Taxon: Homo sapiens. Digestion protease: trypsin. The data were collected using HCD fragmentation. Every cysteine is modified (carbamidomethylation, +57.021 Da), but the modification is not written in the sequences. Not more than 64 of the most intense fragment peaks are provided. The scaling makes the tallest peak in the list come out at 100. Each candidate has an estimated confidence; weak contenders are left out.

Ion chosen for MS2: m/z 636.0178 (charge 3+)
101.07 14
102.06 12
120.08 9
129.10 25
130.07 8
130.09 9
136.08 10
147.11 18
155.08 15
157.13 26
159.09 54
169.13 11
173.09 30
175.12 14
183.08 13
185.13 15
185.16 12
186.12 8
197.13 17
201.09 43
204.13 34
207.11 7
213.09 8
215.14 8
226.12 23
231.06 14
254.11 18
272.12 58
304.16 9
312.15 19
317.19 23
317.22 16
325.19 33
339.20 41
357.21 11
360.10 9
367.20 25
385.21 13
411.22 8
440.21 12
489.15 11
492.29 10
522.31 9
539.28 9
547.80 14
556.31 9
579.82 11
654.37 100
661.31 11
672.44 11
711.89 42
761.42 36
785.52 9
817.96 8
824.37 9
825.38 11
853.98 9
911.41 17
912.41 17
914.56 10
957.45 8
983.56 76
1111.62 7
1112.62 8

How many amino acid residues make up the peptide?
18 residues long.

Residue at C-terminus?
Arginine, R.

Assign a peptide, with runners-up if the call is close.
EAAIVDPVQPQKVVDAAR
Match confidence: confident
Next best: none in contention

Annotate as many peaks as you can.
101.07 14 Q immonium
102.06 12 a1
120.08 9 unknown
129.10 25 unknown
130.07 8 unknown
130.09 9 unknown
136.08 10 unknown
147.11 18 unknown
155.08 15 unknown
157.13 26 int(AI-28)
159.09 54 unknown
169.13 11 int(PV-28)
173.09 30 a2
175.12 14 y1
183.08 13 b2-18
185.13 15 int(AI)
185.16 12 unknown
186.12 8 unknown
197.13 17 int(PV)
201.09 43 b2
204.13 34 unknown
207.11 7 unknown
213.09 8 int(DP)
215.14 8 unknown
226.12 23 int(QP)
231.06 14 unknown
254.11 18 b3-18
272.12 58 b3
304.16 9 unknown
312.15 19 int(VDP)
317.19 23 y3
317.22 16 unknown
325.19 33 int(PVQ)
339.20 41 unknown
357.21 11 a4
360.10 9 unknown
367.20 25 b4-18
385.21 13 b4
411.22 8 int(VDPV)
440.21 12 int(DPVQ)
489.15 11 unknown
492.29 10 y9^2+
522.31 9 unknown
539.28 9 unknown
547.80 14 y10-17^2+
556.31 9 y10^2+
579.82 11 unknown
654.37 100 y12^2+
661.31 11 unknown
672.44 11 unknown
711.89 42 y13^2+
761.42 36 y14^2+
785.52 9 unknown
817.96 8 y15^2+
824.37 9 unknown
825.38 11 unknown
853.98 9 unknown
911.41 17 unknown
912.41 17 unknown
914.56 10 unknown
957.45 8 unknown
983.56 76 y9
1111.62 7 y10
1112.62 8 y10 13C